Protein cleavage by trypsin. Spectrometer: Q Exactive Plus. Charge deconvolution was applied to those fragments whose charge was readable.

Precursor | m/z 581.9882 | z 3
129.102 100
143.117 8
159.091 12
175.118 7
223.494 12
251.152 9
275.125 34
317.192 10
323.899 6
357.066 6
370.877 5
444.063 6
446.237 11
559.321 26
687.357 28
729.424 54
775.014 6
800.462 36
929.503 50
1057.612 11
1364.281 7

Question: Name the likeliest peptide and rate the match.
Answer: HHLDALKEAGLIEAAR (confidence 99%)

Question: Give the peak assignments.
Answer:
- y1, 175.118
- int HL, 251.152
- b2, 275.125
- y3, 317.192
- y4, 446.237
- y5, 559.321
- b6, 687.357
- y7, 729.424
- y8, 800.462
- y9, 929.503
- y10, 1057.612

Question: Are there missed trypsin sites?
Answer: 1 in total, after K7.